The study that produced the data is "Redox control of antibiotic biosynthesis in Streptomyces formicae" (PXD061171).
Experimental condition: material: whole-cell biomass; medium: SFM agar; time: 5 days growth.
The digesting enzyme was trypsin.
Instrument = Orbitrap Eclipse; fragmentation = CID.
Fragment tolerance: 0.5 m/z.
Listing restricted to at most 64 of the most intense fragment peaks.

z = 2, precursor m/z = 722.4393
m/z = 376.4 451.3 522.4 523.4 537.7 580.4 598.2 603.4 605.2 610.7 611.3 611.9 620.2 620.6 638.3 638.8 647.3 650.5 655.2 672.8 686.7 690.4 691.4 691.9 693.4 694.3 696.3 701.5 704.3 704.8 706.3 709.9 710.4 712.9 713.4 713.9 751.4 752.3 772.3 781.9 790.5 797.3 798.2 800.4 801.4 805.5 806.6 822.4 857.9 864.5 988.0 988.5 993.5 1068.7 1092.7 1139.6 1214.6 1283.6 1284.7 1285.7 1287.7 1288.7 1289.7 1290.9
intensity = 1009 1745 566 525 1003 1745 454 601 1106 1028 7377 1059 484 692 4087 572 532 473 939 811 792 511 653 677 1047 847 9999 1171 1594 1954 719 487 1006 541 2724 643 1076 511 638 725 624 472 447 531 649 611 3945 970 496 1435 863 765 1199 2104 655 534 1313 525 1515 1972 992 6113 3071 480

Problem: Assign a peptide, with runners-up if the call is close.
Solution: [TMTpro]-AFDLLEK[TMTpro] (confidence 0.99)

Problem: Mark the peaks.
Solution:
b3	638.3
y4	806.6
parent-H2O++	713.4
y6	1068.7
y1	451.3
y2	580.4
b5	864.5
b6	993.5
b4	751.4
y3	693.4
b1	376.4
b4 isotope	752.3